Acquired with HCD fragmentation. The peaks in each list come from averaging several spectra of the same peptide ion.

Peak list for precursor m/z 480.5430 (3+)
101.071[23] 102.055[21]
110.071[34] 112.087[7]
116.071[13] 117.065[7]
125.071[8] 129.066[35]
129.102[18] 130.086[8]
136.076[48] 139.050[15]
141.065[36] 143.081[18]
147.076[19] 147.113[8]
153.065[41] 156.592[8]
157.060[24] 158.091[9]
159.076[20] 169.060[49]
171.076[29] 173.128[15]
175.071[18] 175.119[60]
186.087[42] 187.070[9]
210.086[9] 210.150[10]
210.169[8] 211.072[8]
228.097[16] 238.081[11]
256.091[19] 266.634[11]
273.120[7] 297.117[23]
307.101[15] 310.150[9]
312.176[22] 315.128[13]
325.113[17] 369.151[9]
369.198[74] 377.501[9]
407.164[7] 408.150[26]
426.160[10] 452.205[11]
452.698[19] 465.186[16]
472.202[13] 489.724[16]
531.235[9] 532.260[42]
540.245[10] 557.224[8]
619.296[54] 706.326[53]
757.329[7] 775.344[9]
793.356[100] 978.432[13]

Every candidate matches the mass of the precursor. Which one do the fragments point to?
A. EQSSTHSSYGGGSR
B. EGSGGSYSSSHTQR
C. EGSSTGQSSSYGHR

C, that is, EGSSTGQSSSYGHR. Count of matched b and y ions: 2 for A, 2 for B and 14 for C.

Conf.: confident
Peak assignments:
793.356  y7
369.198  y3
175.119  y1
619.296  y5
706.326  y6
169.060  b2-H2O
136.076  imm Y
186.087  int(GQ)
532.260  y4
110.071  imm H
157.060  int(SS-H2O)
101.071  imm Q
312.176  y2
102.055  a1
159.076  a2
256.091  b3-H2O
452.698  y8-NH3 2+
147.076  int(SS-CO)
175.071  int(SS)
489.724  y9 2+
978.432  y9
266.634  y4 2+
452.205  y8-H2O 2+
540.245  y10 2+
187.070  b2
310.150  y5 2+
775.344  y7-H2O
158.091  y1-NH3
531.235  y10-H2O 2+
156.592  y2 2+
112.087  imm R-NH3
273.120  int(GQS)